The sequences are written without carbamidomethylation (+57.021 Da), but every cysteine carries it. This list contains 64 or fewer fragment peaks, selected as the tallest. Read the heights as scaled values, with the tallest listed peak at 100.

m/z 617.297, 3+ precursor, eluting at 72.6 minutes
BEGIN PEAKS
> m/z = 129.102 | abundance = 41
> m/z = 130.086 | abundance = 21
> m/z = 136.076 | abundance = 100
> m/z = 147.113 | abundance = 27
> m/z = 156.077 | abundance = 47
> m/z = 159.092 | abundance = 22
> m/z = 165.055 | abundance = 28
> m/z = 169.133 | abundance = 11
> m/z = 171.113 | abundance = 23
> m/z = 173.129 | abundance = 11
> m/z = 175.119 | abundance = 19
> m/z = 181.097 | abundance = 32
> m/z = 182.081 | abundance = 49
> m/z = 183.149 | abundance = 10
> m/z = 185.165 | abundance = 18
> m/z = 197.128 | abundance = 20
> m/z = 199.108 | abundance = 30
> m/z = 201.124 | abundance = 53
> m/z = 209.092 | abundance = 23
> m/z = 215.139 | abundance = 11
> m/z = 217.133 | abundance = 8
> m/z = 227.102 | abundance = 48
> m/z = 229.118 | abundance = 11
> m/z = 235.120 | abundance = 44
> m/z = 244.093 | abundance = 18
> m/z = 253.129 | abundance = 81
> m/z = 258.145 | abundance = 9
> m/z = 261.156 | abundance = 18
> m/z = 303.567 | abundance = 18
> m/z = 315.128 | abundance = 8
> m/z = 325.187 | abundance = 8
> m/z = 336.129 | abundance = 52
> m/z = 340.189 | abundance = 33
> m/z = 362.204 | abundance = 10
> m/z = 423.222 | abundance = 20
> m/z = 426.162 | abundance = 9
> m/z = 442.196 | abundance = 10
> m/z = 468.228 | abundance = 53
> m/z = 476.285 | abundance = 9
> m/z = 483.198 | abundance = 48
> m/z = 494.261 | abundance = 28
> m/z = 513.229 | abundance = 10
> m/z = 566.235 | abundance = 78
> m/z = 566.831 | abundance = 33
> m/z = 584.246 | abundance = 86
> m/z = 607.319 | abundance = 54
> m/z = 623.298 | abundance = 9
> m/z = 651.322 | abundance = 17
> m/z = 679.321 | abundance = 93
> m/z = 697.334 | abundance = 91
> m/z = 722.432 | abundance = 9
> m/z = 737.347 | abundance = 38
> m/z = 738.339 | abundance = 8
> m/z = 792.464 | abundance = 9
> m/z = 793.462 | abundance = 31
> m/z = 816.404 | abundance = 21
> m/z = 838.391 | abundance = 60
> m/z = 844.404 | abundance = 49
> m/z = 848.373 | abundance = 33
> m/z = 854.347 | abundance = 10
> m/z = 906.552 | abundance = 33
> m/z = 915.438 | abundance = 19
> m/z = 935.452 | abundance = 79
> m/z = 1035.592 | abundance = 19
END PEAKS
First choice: [Delta:H(2)C(2)]-DGHFTLFAPTNEAFEK
Confidence: 85%
Runners-up: anything else (prob. 15%)
Mods: an acetaldehyde adduct on the N-terminus
Bond coverage: 12 of 15
Species: Homo sapiens
Measured neutral mass: 1848.869 Da
Residues whose order the peaks leave open: D1-H3, F14-E15
Peak assignments: 129.102 -> y1-H2O | 130.086 -> y1-NH3 | 147.113 -> y1 | 171.113 -> internal PT-CO | 181.097 -> internal PT-H2O | 197.128 -> internal TL-H2O | 199.108 -> internal PT | 215.139 -> internal TL | 244.093 -> internal NE | 258.145 -> y2-H2O | 315.128 -> internal NEA | 336.129 -> b3 | 362.204 -> internal FTL | 423.222 -> y3 | 442.196 -> internal PTNE | 468.228 -> y8++ | 483.198 -> b4 | 494.261 -> y4 | 513.229 -> internal PTNEA | 566.235 -> b5-H2O | 584.246 -> b5 | 623.298 -> y5 | 679.321 -> b6-H2O | 697.334 -> b6 | 737.347 -> y6 | 816.404 -> a7 | 838.391 -> y7 | 844.404 -> b7 | 915.438 -> b8 | 935.452 -> y8

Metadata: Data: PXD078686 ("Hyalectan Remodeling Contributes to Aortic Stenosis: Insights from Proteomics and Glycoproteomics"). The sample comes from Homo sapiens. Experimental condition: material: aortic valve leaflet; extract: 4 M guanidine hydrochloride extract (core matrisome), deglycosylated. Protease used: trypsin. MS/MS on Q Exactive HF, fragmentation by HCD.